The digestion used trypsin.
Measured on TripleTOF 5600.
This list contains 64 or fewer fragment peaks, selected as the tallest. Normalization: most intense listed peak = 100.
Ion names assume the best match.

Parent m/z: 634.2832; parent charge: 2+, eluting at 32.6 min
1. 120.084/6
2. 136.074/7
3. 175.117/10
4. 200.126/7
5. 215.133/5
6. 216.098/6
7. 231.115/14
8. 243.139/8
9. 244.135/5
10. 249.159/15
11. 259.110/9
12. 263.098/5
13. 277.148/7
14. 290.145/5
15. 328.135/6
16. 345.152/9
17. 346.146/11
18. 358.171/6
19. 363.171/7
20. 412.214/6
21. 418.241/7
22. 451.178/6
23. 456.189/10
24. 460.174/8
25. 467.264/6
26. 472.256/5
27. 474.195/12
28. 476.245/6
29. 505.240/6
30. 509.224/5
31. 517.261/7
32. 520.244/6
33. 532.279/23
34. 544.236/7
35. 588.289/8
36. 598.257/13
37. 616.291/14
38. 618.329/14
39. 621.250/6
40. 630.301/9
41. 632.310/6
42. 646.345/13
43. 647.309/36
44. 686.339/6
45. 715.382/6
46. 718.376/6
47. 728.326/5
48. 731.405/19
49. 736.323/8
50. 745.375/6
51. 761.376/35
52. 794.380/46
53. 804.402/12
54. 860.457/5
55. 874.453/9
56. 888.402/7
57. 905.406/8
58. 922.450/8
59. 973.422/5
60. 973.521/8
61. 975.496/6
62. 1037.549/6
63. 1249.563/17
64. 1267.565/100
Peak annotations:
  175.117 y1 +R
  290.145 y2 +D
  418.241 y3 +K
  532.279 y4 +N
  647.309 y5 +D
  794.380 y6 +F
  922.450 y7 +Q
  505.240 y8(2+) +S
  259.110 b2 +[Gln->pyro-Glu]-QF
  346.146 b3 +S
  474.195 b4 +Q
  905.406 y7-NH3
  328.135 b3-H2O
  456.189 b4-H2O
  231.115 a2
  1267.565 p
  358.171 int. DNK
Proposed sequence: [Gln->pyro-Glu]-QFSQFDNKDR
Match confidence: 99%
Next best: -
Modified residues: cyclisation to pyroglutamate on the N-terminus; Calculated mass: 1266.5629 Da; Matched intensity: 44%; Bond coverage: 8 of 9; Measured neutral mass: 1266.552 Da